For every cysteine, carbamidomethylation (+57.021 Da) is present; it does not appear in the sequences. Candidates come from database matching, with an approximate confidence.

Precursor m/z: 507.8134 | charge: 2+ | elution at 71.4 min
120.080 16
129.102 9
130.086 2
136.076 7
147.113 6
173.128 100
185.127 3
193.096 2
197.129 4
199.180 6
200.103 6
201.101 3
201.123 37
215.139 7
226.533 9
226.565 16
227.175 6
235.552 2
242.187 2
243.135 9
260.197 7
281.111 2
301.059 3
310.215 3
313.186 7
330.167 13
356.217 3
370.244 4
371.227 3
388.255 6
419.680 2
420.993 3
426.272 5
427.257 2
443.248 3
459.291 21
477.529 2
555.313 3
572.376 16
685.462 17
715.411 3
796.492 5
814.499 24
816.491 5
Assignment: SLELIAQLK
Estimated confidence: almost certain, 99%
Modified residues: none; Theoretical neutral mass: 1013.6121 Da; Mass error: +0.1 ppm; Intensity explained: 79%; Cleavages seen: 7 of 8; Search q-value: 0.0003; From protein: Fibronectin type-III domain-containing protein (CBS1_06750, A0ABX5QSF4); Protein positions: 686-694; Specificity: one end was not made by the enzyme
Labelled peaks:
129.102 y1-H2O
130.086 y1-NH3
147.113 y1
173.128 a2
185.127 internal IA
199.180 internal LI-CO
200.103 internal AQ
201.123 b2
215.139 internal LE-CO
227.175 internal LI
242.187 y2-H2O
243.135 internal LE
260.197 y2
313.186 internal IAQ
330.167 b3
356.217 internal LEL
370.244 y3-H2O
371.227 y3-NH3
388.255 y3
426.272 internal LIAQ
427.257 internal ELIA
443.248 b4
459.291 y4
572.376 y5
685.462 y6
796.492 y7-H2O
814.499 y7

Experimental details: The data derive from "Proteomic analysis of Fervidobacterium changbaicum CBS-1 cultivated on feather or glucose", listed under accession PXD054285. Sample from Fervidobacterium changbaicum. The digesting enzyme was trypsin. Acquired on Orbitrap Exploris 480.